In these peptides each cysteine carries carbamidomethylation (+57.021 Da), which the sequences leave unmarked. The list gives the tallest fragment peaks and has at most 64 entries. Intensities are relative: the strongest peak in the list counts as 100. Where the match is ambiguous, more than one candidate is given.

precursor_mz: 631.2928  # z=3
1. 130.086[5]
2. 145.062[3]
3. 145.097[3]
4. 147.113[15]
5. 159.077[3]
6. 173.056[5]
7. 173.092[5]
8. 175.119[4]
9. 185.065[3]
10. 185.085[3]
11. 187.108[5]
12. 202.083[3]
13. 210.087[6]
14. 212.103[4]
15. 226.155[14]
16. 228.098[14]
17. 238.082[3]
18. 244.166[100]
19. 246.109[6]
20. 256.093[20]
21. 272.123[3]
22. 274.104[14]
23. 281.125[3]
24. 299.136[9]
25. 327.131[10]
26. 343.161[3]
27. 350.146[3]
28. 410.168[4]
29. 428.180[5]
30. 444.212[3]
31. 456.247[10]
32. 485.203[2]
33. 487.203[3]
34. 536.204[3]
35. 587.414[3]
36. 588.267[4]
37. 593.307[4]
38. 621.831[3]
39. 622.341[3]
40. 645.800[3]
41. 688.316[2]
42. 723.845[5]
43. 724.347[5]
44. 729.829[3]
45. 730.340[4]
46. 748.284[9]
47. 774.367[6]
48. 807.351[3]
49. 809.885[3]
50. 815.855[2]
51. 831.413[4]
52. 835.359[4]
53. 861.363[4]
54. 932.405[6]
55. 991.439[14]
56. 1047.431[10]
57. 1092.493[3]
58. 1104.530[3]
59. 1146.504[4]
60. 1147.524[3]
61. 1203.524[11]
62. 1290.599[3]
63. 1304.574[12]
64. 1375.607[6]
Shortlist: {"DGTATGVDAICTHHPDPK": 0.99}
PTMs: only the fixed ones; Formula: C78H122N24O29S; Mass error: +1.9 ppm; Source protein: Mucin-16 (MUC16, Q8WXI7); Position in protein: 13697-13714; Species: Homo sapiens; Order not fixed by the main ion series: D1-G2, G6-V7, D8-A9, T12-H13, P15-D16
What each peak is: 130.086: y1-NH3, 145.062: a2, 145.097: internal TA-CO, 147.113: y1, 159.077: internal GT, 173.056: b2, 173.092: internal TA, 226.155: y2-H2O, 244.166: y2, 246.109: a3, 256.093: b3-H2O, 272.123: internal GVD, 274.104: b3, 327.131: b4-H2O, 343.161: internal GVDA, 350.146: internal HPD, 428.180: b5-H2O, 456.247: y4, 485.203: b6-H2O, 487.203: internal HHPD, 536.204: internal CTHH, 593.307: y5, 645.800: y11^2, 723.845: y13^2, 724.347: y13^2 iso1, 774.367: y14^2, 809.885: y15^2, 815.855: b16-H2O^2, 831.413: y7, 991.439: y8, 1104.530: y9, 1290.599: y11

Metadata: The sample derives from Homo sapiens. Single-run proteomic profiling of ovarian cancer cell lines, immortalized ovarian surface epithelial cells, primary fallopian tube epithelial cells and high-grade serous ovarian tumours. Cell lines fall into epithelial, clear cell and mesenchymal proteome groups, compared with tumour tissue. Recorded for this sample: material: high-grade serous ovarian tumour tissue; clinical group: high-grade serous ovarian cancer. Enzyme used for proteolysis: trypsin. The technique used to fragment the peptides was HCD.